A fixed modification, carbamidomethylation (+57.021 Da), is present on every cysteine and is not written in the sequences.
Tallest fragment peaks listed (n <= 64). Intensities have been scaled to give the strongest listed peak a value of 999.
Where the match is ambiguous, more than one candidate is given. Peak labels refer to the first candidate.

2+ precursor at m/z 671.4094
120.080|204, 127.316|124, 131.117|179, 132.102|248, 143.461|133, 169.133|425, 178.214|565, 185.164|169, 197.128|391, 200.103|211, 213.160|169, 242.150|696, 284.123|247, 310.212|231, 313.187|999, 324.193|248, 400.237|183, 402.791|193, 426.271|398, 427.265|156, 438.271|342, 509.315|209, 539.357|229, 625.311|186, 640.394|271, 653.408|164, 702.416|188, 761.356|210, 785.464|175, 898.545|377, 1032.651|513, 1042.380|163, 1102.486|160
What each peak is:
mz,ion
132.102,y1
640.394,y6
242.150,b2
313.187,b3
426.271,b4
539.357,b5
702.416,b6
898.545,b8
310.212,internal PVL
438.271,internal PVLQ
Sequence: LQALIYPVLQAL - high
Molecular formula: C65H108N14O16; Monoisotopic mass: 1340.8068 Da; Share of listed intensity explained: 43%; Cleavages seen: 7 of 11; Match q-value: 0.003; Protein: Neutral cholesterol ester hydrolase 1 (NCEH1, Q6PIU2); Residues: 216-227; Neutral mass: 1340.804 Da; Specificity: one end was not made by the enzyme; Order not fixed by the main ion series: L1-Q2, P7-V8, L9-A11

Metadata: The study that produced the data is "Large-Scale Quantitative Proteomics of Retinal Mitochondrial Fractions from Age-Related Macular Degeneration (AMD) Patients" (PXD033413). The sample was sourced from Homo sapiens. Experimental condition: material: retinal pigment epithelium, organelle-enriched fraction; clinical group: early AMD (Minnesota Grading System stage 2). Digestion of the proteins employed trypsin. Instrument for these spectra: Orbitrap Fusion Lumos.